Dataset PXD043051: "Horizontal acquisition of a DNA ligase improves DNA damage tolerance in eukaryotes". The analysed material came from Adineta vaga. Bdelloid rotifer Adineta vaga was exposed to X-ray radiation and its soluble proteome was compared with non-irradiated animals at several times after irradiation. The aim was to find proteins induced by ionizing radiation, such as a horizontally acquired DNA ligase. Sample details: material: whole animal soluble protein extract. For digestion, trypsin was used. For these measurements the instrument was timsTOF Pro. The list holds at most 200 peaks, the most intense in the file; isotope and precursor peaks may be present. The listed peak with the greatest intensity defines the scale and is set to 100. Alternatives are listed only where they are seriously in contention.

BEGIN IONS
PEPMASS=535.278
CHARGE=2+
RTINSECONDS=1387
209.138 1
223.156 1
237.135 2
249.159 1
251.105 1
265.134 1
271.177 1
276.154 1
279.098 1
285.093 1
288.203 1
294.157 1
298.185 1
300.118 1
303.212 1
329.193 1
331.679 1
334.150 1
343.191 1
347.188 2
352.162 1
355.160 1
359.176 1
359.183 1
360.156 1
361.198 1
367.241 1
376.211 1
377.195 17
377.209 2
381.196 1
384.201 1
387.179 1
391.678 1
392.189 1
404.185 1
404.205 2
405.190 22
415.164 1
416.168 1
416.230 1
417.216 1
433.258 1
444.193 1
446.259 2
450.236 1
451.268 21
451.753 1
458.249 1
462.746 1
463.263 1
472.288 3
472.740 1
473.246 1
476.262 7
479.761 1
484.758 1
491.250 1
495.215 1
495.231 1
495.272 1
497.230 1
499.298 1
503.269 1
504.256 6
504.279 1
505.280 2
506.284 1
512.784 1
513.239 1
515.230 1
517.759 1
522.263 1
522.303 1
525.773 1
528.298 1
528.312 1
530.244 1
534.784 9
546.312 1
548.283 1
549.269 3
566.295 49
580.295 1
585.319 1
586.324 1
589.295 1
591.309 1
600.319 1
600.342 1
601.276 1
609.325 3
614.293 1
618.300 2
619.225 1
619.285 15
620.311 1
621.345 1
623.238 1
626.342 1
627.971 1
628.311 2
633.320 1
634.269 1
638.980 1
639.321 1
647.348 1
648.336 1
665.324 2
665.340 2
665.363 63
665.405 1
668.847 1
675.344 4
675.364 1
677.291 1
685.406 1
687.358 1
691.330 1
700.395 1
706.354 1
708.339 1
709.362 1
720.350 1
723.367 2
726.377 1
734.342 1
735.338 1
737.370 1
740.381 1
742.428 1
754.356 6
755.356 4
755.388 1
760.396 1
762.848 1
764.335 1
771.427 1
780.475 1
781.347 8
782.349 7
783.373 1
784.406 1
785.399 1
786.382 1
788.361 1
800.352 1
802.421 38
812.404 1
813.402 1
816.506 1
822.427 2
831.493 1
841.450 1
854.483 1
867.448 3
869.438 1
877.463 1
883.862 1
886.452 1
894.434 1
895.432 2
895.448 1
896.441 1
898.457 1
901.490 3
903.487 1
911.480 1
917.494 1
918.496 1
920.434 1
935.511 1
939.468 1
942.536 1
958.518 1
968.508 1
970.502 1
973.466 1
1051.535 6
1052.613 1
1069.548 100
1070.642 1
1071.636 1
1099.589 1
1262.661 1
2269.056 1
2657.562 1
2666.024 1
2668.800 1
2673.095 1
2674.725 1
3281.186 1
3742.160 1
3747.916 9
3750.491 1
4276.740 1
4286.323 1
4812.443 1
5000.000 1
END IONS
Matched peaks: y2 (288.203), y3 (451.268), y4 (566.295), y5 (665.363), y6 (802.421), y7 (901.490), y8 (958.518), y8++ (479.761), b4 (405.190), b5 (504.256), b6 (619.285), b7++ (391.678), b8 (895.432), y2-NH3 (271.177), y3-H2O (433.258), y4-H2O (548.283), y4-NH3 (549.269), y5-H2O (647.348), y5-NH3 (648.336), y6-H2O (784.406), y6-NH3 (785.399), b3-NH3 (251.105), b4-H2O (387.179), b6-H2O (601.276), b7-H2O (764.335), a4 (377.195), a5 (476.262), precursor (1069.548), int VH-CO (209.138), int VH (237.135), int DY (279.098), int GVH (294.157), int HVD (352.162), int VDYI (491.250), b8 isotope (896.441)
Best hit: [Gln->pyro-Glu]-QGVHVDYIR
Certainty: 99%
PTMs: cyclisation to pyroglutamate on the N-terminus | Chemical formula: C48H72N14O14 | Monoisotopic mass: 1068.5352 Da | Matched intensity: 69% | Neutral mass: 1068.541 Da | Residues the ladder does not order: none